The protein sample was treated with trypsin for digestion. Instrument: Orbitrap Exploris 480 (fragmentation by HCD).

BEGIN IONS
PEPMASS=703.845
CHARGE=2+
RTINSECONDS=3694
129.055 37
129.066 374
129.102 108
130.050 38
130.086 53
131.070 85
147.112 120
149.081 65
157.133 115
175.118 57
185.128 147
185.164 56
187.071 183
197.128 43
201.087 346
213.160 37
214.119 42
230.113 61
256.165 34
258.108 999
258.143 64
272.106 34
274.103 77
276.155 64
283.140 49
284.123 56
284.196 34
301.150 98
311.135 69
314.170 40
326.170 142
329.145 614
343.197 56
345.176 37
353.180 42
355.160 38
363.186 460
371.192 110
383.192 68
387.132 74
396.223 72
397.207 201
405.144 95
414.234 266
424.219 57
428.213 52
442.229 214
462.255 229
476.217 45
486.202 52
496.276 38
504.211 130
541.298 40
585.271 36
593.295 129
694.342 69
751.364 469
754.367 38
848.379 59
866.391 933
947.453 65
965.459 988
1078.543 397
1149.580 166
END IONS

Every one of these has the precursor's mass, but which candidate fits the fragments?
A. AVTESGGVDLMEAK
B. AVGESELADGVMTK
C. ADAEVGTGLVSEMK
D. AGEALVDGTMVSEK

Candidate D, AGEALVDGTMVSEK. Matched b and y ions per candidate: 1 for A, 1 for B, 5 for C and 16 for D.

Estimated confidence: 99%
Ion assignments: b3 (258.108), y9 (965.459), y8 (866.391), b4 (329.145), y7 (751.364), y3 (363.186), y10 (1078.543), b2 (129.066), int. EA (201.087), a5 (414.234), y4 (462.255), b5 (442.229), int. GE (187.071), y11 (1149.580), int. AL (185.128), y5 (593.295), y1 (147.112), int. AL-CO (157.133), int. GEAL (371.192), y1-H2O (129.102), a4 (301.150), int. DGTM (405.144), int. DGT (274.103), y6 (694.342), b4-H2O (311.135), y9-H2O (947.453), y2-H2O (258.143), y2 (276.155), a3 (230.113), y8-H2O (848.379), b5-H2O (424.219), int. LV-CO (185.164), y1-NH3 (130.086), int. EAL (314.170), b6 (541.298), int. LV (213.160), y3-H2O (345.176), int. ALV (284.196)